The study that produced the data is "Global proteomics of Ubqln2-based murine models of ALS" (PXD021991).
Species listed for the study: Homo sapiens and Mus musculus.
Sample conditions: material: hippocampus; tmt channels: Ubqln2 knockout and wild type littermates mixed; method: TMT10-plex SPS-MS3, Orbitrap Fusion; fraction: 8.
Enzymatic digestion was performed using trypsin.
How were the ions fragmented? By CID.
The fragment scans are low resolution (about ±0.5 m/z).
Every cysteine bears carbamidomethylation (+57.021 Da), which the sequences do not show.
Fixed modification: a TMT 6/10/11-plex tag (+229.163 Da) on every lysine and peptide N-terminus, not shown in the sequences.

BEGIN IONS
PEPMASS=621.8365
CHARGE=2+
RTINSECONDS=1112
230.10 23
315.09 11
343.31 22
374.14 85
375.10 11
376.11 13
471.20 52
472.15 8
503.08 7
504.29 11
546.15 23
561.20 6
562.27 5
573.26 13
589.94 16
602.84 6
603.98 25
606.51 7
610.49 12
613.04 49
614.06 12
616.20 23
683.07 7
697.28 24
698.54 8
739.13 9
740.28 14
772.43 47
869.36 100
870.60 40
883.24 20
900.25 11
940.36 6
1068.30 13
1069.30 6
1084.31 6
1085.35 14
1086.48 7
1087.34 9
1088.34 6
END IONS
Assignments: 374.14 y3 | 546.15 y5 | 772.43 y7 | 900.25 y8 | 343.31 b1 | 471.20 b2 | 697.28 b4 | 869.36 b6 | 940.36 b7 | 1068.30 b8 | 883.24 y8-NH3 | 315.09 a1 | 613.04 parent-H2O^2+ | 375.10 y3 isotope | 1069.30 b8 isotope
Likeliest peptide: IQPEGDAQR [0.99]
Bonds covered: 6 of 8 | Protein: Complex I assembly factor TIMMDC1, mitochondrial (Timmdc1, Q8BUY5) | Taxon: Mus musculus